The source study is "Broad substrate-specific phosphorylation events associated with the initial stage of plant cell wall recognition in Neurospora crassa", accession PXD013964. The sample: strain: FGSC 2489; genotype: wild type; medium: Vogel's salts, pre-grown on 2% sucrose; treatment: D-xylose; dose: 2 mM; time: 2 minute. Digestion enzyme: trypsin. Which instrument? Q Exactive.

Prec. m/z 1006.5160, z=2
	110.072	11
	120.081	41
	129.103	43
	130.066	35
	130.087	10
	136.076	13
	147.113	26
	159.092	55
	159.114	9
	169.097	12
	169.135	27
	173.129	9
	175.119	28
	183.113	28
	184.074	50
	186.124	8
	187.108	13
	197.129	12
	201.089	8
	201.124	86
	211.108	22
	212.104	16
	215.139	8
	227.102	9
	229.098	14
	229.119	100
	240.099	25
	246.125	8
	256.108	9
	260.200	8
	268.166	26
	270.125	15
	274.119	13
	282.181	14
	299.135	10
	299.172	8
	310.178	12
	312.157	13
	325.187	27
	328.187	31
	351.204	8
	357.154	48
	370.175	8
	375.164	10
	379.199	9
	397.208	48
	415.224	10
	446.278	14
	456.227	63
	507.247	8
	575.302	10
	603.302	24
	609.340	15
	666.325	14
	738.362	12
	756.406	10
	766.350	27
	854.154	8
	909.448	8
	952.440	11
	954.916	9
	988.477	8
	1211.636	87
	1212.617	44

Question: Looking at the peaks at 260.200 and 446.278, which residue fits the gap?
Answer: Delta = 186.078; match: tryptophan (W) (residue mass 186.079).

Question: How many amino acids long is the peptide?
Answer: Length: 17 residues.

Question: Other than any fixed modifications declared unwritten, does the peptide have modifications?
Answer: None to report.

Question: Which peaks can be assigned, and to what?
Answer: y1 at 147.113, y2 at 260.200, y3 at 446.278, y4 at 609.340, y5 at 756.406, y10 at 1211.636, b2 at 229.119, b3 at 328.187, b4 at 415.224, y1-H2O at 129.103, y1-NH3 at 130.087, b2-H2O at 211.108, b3-H2O at 310.178, b4-H2O at 397.208, a2 at 201.124, VS-CO internal at 159.114, VS-H2O internal at 169.097, VP-CO internal at 169.135, VS internal at 187.108, VP internal at 197.129, SW-CO internal at 246.125, SW-H2O internal at 256.108, PVA internal at 268.166, SW internal at 274.119, PVAG internal at 325.187, PVAGM internal at 456.227, PVAGMF internal at 603.302, F immonium at 120.081, Y immonium at 136.076, W immonium at 159.092

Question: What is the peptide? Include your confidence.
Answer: EVVSWTVPVAGMFYWLK (confidence 99%)

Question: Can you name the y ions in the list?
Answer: y1, y2, y3, y4, y5 and y10.

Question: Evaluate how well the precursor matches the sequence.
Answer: With a calculated m/z of 1006.5211, the error comes to -5.1 ppm.

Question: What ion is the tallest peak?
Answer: Assignment for m/z 229.119: b2, i.e. the first 2 residues (EV), charge 1+.

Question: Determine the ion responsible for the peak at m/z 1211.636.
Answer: Identity of m/z 1211.636: y10 - the last 10 residues (PVAGMFYWLK), charge 1+.